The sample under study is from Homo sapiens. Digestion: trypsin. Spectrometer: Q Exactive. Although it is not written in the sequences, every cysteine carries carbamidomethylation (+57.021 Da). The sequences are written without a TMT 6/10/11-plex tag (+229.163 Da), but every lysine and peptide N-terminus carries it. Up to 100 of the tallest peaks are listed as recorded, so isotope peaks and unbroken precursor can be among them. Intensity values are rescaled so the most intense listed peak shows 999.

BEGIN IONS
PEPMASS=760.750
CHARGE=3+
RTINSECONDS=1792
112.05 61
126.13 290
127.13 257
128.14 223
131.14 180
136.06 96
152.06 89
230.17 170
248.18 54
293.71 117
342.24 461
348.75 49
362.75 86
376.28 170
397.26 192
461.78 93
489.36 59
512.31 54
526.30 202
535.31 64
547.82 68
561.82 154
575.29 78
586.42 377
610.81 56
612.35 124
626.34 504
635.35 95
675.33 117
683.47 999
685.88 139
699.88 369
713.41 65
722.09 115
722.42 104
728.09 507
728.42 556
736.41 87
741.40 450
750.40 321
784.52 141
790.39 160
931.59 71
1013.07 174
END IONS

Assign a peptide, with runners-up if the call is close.
KHS[Phospho]EEAEFTPPLK (0.99)

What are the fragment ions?
- 683.47: y4+
- 728.42: precursor-H3PO4+++ isotope
- 728.09: precursor-H3PO4+++
- 626.34: b7-H3PO4++
- 342.24: y4++
- 586.42: y3+
- 699.88: b8-H3PO4++
- 750.40: b9-H3PO4++
- 126.13: reporter ion
- 127.13: reporter ion
- 128.14: reporter ion
- 526.30: b5-H3PO4++
- 397.26: b3-H3PO4++
- 131.14: reporter ion
- 376.28: y1+
- 230.17: cleaved tag
- 790.39: b9-H2O++
- 561.82: b6-H3PO4++
- 784.52: y5+
- 293.71: y3++
- 675.33: b7++
- 461.78: b4-H3PO4++
- 362.75: b2++
- 575.29: b5++
- 931.59: y6+
- 489.36: y2+
- 610.81: b6++